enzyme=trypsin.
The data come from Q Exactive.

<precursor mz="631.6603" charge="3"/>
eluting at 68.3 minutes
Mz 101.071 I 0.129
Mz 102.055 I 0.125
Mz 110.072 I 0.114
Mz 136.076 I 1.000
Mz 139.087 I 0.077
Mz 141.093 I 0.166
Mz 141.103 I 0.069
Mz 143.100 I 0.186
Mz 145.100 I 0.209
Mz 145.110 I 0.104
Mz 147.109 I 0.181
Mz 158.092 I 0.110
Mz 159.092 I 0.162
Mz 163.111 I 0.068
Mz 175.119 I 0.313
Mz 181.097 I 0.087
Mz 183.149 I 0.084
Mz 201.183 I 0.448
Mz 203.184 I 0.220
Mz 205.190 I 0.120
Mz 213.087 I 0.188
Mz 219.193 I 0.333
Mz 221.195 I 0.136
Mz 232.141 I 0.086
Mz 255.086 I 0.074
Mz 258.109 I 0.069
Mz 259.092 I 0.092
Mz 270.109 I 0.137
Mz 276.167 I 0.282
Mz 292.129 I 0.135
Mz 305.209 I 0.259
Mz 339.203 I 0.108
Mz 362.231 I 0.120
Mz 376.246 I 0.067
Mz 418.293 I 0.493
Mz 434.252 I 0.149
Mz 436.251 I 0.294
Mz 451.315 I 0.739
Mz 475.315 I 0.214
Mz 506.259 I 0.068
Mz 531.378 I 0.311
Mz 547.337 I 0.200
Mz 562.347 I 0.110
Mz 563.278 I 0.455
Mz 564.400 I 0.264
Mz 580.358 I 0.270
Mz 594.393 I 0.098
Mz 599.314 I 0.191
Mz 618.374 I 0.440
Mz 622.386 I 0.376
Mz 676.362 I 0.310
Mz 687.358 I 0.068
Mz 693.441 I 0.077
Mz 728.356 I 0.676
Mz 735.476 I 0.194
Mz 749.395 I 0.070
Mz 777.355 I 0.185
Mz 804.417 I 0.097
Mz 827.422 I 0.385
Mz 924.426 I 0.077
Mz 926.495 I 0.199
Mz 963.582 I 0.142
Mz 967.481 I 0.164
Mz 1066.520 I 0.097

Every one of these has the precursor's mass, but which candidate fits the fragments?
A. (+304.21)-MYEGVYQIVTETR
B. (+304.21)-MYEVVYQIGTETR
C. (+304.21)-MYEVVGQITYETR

B, peptide (+304.21)-MYEVVYQIGTETR. How many b and y ions match? 6 for A, 12 for B and 8 for C.

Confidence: confident
Identified fragments: 101.071: imm(Q); 102.055: imm(E); 136.076: imm(Y); 158.092: y1-NH3; 175.119: y1; 276.167: y2; 436.251: b1; 506.259: y4; 563.278: y5; 599.314: b2; 676.362: y6; 728.356: b3; 804.417: y7; 827.422: b4; 926.495: b5; 967.481: y8